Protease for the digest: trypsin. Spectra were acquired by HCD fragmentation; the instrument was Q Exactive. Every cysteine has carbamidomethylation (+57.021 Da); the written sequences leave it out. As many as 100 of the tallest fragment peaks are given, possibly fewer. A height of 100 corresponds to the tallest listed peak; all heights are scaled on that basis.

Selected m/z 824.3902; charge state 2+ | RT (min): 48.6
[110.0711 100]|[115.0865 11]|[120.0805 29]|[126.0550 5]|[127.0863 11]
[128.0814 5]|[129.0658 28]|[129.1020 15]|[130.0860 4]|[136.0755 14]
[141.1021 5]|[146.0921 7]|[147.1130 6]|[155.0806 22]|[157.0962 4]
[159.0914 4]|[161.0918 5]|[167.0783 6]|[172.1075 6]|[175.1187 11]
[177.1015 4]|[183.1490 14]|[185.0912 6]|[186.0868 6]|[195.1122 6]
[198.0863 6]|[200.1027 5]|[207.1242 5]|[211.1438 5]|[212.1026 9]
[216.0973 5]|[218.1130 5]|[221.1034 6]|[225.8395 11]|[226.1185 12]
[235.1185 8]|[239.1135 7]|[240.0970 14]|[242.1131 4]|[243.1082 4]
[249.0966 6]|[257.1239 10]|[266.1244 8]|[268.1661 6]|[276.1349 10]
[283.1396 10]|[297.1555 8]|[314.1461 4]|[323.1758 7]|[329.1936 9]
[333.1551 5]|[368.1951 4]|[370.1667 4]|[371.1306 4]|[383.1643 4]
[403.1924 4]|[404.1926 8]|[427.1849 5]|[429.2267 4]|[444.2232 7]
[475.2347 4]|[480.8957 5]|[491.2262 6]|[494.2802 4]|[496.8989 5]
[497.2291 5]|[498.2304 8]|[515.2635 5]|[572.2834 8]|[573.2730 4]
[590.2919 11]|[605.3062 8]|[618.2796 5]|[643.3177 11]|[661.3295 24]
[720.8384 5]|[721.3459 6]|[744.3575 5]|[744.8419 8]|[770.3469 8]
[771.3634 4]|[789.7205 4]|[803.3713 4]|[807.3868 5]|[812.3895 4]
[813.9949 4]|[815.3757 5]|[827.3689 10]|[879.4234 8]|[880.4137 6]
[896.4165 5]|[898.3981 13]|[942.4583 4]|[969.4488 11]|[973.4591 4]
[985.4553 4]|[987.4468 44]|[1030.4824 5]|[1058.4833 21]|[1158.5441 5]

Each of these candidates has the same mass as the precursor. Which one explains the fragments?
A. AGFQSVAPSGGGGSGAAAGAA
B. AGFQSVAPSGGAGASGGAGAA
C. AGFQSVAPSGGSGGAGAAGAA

B (AGFQSVAPSGGAGASGGAGAA). Matched fragment ions of the b and y series: 11 for A, 14 for B and 11 for C.

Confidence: firm
Ion assignments: 161.0918 y2, 218.1130 y3, 403.1924 y6, 618.2796 y9, 987.4468 y14, 1058.4833 y15, 129.0658 b2, 276.1349 b3, 404.1926 b4, 491.2262 b5, 590.2919 b6, 661.3295 b7, 1030.4824 b12, 1158.5441 b14, 200.1027 y3-H2O, 572.2834 b6-H2O, 643.3177 b7-H2O, 815.3757 p-H2O 2+, 186.0868 internal GGA, 198.0863 internal GAS-H2O, 216.0973 internal GAS, 242.1131 internal PSG, 243.1082 internal GGAG, 257.1239 internal GAGA, 268.1661 internal VAP, 333.1551 internal GFQ, 120.0805 imm. F